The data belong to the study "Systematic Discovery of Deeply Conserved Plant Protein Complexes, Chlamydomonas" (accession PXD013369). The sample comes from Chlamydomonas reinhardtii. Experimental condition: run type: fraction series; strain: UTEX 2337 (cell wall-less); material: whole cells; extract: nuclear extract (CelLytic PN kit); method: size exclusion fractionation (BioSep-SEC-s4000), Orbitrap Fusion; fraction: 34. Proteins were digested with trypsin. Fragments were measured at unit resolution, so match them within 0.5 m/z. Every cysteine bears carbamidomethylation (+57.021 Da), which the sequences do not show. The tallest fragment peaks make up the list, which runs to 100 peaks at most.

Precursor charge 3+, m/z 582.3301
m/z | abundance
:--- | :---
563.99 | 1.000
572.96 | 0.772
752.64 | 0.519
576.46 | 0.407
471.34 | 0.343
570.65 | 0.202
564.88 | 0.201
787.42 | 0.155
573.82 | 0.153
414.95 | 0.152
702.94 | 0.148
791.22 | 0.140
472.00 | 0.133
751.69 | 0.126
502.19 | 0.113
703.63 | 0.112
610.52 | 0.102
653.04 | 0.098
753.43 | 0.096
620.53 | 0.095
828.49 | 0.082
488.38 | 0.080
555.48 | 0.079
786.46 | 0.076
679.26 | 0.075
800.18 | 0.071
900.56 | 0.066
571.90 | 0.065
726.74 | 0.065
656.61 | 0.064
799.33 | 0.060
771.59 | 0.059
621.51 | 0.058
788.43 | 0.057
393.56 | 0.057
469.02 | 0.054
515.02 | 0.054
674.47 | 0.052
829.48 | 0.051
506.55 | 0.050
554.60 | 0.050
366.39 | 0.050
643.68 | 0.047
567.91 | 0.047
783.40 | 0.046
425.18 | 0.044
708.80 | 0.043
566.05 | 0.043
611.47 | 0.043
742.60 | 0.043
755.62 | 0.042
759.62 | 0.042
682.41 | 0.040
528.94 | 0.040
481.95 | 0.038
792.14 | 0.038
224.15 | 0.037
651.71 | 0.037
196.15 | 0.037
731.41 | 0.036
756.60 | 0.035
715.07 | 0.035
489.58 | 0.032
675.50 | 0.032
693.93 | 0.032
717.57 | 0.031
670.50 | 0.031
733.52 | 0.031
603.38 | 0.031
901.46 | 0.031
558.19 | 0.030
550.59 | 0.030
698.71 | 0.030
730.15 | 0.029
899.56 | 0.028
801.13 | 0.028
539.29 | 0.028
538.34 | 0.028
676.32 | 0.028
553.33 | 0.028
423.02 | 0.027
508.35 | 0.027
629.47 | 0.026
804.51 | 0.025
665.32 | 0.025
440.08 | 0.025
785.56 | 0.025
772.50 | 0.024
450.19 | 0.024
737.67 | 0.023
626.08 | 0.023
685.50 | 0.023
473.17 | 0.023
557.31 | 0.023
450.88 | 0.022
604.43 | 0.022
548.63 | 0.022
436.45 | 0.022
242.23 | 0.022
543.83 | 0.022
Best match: QIVGKYDLPKDVLEK [confident]
Formula: C80H133N19O24 | Calculated mass: 1743.9771 Da | Cleavages seen: 8 of 14 | Order not shown by the fragments: Q1-I2, G4-K5, Y6-D7, V12-K15
Fragment annotation:
- y13++, 752.64
- precursor-H2O+++, 576.46
- y8++, 471.34
- b7-NH3+, 787.42
- y7++, 414.95
- y12++, 702.94
- b14-H2O++, 791.22
- y13+++, 502.19
- y10++, 610.52
- b11-H2O++, 620.53
- y7+, 828.49
- y4+, 488.38
- b7-NH3+ isotope, 788.43
- y7+ isotope, 829.48
- y6+, 731.41
- y4+ isotope, 489.58
- y5+, 603.38
- b7+, 804.51
- b2+, 242.23